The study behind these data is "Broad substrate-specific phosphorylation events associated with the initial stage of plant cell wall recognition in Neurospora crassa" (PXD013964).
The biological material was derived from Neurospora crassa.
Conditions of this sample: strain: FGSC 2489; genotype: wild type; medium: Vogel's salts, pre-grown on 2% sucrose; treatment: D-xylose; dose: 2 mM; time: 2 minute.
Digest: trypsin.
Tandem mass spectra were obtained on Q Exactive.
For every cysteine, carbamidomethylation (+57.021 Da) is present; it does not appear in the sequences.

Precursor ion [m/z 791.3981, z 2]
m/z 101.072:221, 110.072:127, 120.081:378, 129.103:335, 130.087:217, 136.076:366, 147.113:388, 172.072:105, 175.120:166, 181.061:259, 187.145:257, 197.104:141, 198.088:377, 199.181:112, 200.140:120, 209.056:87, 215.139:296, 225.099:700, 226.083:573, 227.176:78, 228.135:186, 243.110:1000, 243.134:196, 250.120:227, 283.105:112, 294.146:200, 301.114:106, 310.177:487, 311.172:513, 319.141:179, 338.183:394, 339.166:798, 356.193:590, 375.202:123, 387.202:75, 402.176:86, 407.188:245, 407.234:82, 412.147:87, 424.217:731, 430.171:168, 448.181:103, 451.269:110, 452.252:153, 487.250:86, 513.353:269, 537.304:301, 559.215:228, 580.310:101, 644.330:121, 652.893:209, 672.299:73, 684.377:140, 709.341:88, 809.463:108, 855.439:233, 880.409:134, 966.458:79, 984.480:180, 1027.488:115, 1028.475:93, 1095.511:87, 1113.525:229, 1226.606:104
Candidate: QNLLEEGNFINYK (high, 99%)
Modifications: none | Monoisotopic mass: 1580.7835 Da | Error: -1.2 ppm | Bonds covered: 10 of 12 | Measured neutral mass: 1580.782 Da | Stretches of unproven order: Q1-N2, G7-N8
Matched peaks: y1 +K 147.113; y2 +Y 310.177; y3 +N 424.217; y4 +I 537.304; y5 +F 684.377; y7 +GN 855.439; y8 +E 984.480; y9 +E 1113.525; y10 +L 1226.606; b2 +QN 243.110; b3 +L 356.193; y1-H2O 129.103; y1-NH3 130.087; y9-H2O 1095.511; b2-H2O 225.099; b2-NH3 226.083; b3-H2O 338.183; b3-NH3 339.166; b4-H2O 451.269; b4-NH3 452.252; b5-H2O 580.310; b8-H2O 880.409; b9-H2O 1027.488; b9-NH3 1028.475; a1 101.072; GN internal 172.072; LL-CO internal 199.181; NL-CO internal 200.140; LE-CO internal 215.139; LL internal 227.176; NL internal 228.135; LE internal 243.134; EGN-H2O internal 283.105; EGN internal 301.114; GNF internal 319.141; NFI internal 375.202; EGNF internal 448.181; imm(F) 120.081; imm(Y) 136.076